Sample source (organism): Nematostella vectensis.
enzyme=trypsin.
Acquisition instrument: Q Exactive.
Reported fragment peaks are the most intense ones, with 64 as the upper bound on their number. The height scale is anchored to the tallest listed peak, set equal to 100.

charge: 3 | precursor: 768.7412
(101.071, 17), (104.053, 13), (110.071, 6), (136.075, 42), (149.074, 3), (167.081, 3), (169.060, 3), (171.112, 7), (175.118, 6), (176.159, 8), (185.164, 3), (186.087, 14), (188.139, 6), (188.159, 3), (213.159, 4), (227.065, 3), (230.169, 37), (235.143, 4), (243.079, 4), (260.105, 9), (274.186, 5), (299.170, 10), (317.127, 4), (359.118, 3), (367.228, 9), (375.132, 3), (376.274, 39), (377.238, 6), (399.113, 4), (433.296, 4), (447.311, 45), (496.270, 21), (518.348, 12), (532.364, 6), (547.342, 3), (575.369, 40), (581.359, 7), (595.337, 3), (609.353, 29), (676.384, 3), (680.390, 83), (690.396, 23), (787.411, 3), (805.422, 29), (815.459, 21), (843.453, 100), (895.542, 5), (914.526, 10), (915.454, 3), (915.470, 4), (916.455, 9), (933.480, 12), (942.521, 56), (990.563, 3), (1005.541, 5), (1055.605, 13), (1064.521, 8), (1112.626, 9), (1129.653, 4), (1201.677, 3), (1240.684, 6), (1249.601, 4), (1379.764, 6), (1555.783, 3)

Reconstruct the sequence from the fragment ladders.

The neutral mass calculated from the precursor m/z 768.7412 and charge 3+ is 2303.202 Da.

y ladder, starting at 19.018 for water plus a proton, read from the C-terminus:
y1 376.274: +357.256 = K(+229.16)
y2 447.311: +71.037 = A
y3 518.348: +71.037 = A
y4 575.369: +57.021 = G
y5 690.396: +115.027 = D
y6 805.422: +115.026 = D
y7 933.480: +128.058 = Q
y8 1064.521: +131.041 = M
y10 1249.601: +185.080 = a gap consistent with A + N, or G + Q
Interval from the last y ion to the full peptide (MH+): 1054.61 = a gap, not read here

b ladder from the N-terminus, baseline proton = 1.007:
b1 367.228: +366.221 = H with the terminal +229.16
b2 496.270: +129.042 = E
b3 609.353: +113.083 = L/I
b4 680.390: +71.037 = A
b5 843.453: +163.063 = Y
b6 942.521: +99.068 = V
b7 1055.605: +113.084 = L/I
b8 1112.626: +57.021 = G
b9 1240.684: +128.058 = Q

The matched sequence, (tmt)-HEIAYVLGQMQDDGAAK(tmt), has a theoretical mass of 2303.199 Da. The masses do not tell L from I, so that choice is not read from the ladders.

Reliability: very high
Peak annotations:
ion	m/z
y1	376.274
y2	447.311
y3	518.348
y4	575.369
y5	690.396
y6	805.422
y7	933.480
y8	1064.521
y10	1249.601
b1	367.228
b2	496.270
b3	609.353
b4	680.390
b5	843.453
b6	942.521
b7	1055.605
b8	1112.626
b9	1240.684
y6-18	787.411
y7-18	915.470
y7-17	916.455
a3	581.359
a5	815.459
a6	914.526
int(LG)	171.112
int(VL-28)	185.164
int(GQ)	186.087
int(VL)	213.159
int(QM)	260.105
int(LGQ)	299.170
int(GQM)	317.127
int(QDD)	359.118
int(MQD)	375.132
imm Q	101.071
imm M	104.053
imm H	110.071
imm Y	136.075
tag ion	230.169